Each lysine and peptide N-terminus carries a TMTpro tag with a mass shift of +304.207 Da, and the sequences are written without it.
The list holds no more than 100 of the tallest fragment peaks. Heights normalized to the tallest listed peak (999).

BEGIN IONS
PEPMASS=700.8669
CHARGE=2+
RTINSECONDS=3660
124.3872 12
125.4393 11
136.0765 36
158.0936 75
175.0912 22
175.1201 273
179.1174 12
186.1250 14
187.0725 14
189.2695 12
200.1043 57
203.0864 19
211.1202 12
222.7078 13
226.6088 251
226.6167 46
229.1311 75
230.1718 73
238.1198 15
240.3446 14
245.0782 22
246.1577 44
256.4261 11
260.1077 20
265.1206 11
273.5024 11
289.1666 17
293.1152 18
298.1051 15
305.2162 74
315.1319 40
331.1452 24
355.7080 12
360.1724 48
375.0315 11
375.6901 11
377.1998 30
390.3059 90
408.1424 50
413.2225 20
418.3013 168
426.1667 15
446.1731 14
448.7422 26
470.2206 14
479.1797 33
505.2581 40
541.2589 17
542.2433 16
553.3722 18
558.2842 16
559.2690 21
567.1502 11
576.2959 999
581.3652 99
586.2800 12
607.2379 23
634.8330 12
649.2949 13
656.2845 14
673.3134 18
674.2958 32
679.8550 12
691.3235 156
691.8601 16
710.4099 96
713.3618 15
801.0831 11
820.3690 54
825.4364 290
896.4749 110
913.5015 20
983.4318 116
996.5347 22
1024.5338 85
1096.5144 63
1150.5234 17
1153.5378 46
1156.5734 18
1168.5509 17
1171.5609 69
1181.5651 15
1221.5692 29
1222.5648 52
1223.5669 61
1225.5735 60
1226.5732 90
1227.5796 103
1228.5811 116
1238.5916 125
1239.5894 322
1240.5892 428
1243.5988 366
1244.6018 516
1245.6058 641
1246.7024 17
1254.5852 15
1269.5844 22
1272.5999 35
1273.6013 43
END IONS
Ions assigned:
- 576.30: y5
- 825.44: b4
- 175.12: y1
- 418.30: b1
- 691.32: y6
- 983.43: y8
- 896.47: b5
- 581.37: b2
- 710.41: b3
- 390.31: a1
- 1024.53: b6
- 229.13: y2-NH3
- 158.09: y1-NH3
- 305.22: tag ion
- 820.37: y7
- 408.14: int YED
- 360.17: y3-NH3
- 246.16: y2
- 505.26: y4
- 315.13: int DAQ
- 136.08: Y immonium
- 479.18: int YEDA
- 674.30: y6-NH3
- 377.20: y3
- 331.15: int AQM
- 996.53: a6
- 559.27: y5-NH3
- 553.37: a2
- 673.31: y6-H2O
- 691.86: parent-H2O^2+
- 446.17: int DAQM
Proposed peptide: LYEDAQMAR 99%
Modified residues: only the fixed ones
Formula: C54[13C]7H98N14[15N]2O19S
Calculated mass: 1399.7090 Da
Matched intensity: 43%
Backbone bonds with an ion: 8 of 8
Observed mass: 1399.719 Da
Residues whose order the peaks leave open: none

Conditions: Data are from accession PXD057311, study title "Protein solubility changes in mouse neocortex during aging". The sample is from Mus musculus. The sample: run type: fraction series; material: neocortex; fraction: basic pH fraction 54. Protein cleavage by trypsin. Instrument used: Orbitrap Exploris 480. Fragmentation used: HCD.